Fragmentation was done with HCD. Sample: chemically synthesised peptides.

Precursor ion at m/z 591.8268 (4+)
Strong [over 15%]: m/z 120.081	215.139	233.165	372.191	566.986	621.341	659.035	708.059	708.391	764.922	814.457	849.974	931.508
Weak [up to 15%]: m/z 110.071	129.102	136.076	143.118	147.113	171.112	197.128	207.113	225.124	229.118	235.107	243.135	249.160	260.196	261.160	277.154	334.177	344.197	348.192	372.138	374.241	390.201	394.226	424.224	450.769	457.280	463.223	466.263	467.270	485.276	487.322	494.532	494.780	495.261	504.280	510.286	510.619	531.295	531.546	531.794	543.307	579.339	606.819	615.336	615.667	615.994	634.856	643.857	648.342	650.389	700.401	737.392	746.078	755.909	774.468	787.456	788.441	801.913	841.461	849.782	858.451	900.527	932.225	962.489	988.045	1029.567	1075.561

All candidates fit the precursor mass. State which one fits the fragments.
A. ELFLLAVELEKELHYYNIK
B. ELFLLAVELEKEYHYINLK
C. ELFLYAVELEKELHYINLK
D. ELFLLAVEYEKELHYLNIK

Answer: C
Totals of matched b and y ions: 10 for A, 14 for B, 28 for C and 19 for D.

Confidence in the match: 0.99
Fragment assignments: 147.113 -> y1 +K; 260.196 -> y2 +L; 374.241 -> y3 +N; 487.322 -> y4 +I; 650.389 -> y5 +Y; 787.456 -> y6 +H; 394.226 -> y6(2+); 900.527 -> y7 +L; 450.769 -> y7(2+); 1029.567 -> y8 +E; 579.339 -> y9(2+) +K; 643.857 -> y10(2+) +E; 700.401 -> y11(2+) +L; 467.270 -> y11(3+); 764.922 -> y12(2+) +E; 510.286 -> y12(3+); 814.457 -> y13(2+) +V; 543.307 -> y13(3+); 849.974 -> y14(2+) +A; 566.986 -> y14(3+); 931.508 -> y15(2+) +Y; 621.341 -> y15(3+); 988.045 -> y16(2+) +L; 659.035 -> y16(3+); 494.532 -> y16(4+); 708.059 -> y17(3+) +F; 531.295 -> y17(4+); 243.135 -> b2 +EL; 390.201 -> b3 +F; 737.392 -> b6 +LYA; 129.102 -> y1-18; 634.856 -> y10-18(2+); 755.909 -> y12-18(2+); 841.461 -> y14-17(2+); 225.124 -> b2-18; 372.191 -> b3-18; 485.276 -> b4-18; 648.342 -> b5-18; 215.139 -> a2; 143.118 -> internal AV-28; 171.112 -> internal AV; 207.113 -> internal YA-28; 229.118 -> internal VE; 233.165 -> internal LF-28; 235.107 -> internal YA; 249.160 -> internal LY-28; 261.160 -> internal LF; 277.154 -> internal LY; 334.177 -> internal YAV; 348.192 -> internal LYA; 424.224 -> internal FLY; 495.261 -> internal FLYA; 504.280 -> internal YINL; 110.071 -> imm(H); 120.081 -> imm(F); 136.076 -> imm(Y); 494.780 -> y16(4+)+i; 510.619 -> y12(3+)+i; 531.546 -> y17(4+)+i; 531.794 -> y17(4+)+2i; 708.391 -> y17(3+)+i